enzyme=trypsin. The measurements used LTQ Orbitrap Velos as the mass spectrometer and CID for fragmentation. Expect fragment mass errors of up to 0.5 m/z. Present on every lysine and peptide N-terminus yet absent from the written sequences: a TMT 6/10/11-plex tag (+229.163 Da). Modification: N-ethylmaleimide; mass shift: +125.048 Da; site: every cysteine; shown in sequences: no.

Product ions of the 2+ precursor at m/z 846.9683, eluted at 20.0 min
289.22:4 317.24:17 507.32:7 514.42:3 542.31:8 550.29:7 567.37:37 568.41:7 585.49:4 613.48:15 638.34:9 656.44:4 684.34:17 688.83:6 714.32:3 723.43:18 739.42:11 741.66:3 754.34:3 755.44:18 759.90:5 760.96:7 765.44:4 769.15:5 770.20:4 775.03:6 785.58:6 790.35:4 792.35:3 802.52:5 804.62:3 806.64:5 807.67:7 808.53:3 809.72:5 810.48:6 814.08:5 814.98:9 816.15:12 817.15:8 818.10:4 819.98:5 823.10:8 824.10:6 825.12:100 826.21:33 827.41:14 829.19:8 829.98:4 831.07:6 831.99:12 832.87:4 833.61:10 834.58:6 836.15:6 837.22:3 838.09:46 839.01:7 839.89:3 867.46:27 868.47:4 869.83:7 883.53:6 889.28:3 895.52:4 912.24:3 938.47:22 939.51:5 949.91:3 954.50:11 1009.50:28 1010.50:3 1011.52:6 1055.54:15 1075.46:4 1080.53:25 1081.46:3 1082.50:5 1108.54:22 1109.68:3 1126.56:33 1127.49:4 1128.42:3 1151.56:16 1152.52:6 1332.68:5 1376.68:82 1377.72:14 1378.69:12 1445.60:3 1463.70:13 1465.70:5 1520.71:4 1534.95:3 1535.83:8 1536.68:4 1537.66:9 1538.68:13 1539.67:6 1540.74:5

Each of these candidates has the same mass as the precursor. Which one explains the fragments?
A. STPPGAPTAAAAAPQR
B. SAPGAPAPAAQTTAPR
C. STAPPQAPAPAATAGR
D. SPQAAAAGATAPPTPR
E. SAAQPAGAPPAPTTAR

Choose D, SPQAAAAGATAPPTPR.

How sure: very high
Peak identities:
567.37 y5
638.34 y6
739.42 y7
810.48 y8
867.46 y9
938.47 y10
1009.50 y11
1080.53 y12
1151.56 y13
1376.68 y15
688.83 y15 2+
317.24 b1
542.31 b3
613.48 b4
684.34 b5
755.44 b6
883.53 b8
954.50 b9
1055.54 b10
1126.56 b11
550.29 y5-NH3
792.35 y8-H2O
1108.54 b11-H2O
289.22 a1
656.44 a5
838.09 precursor-H2O 2+
568.41 y5 13C
868.47 y9 13C
939.51 y10 13C
1010.50 y11 13C
1081.46 y12 13C
1127.49 b11 13C
1152.52 y13 13C
1377.72 y15 13C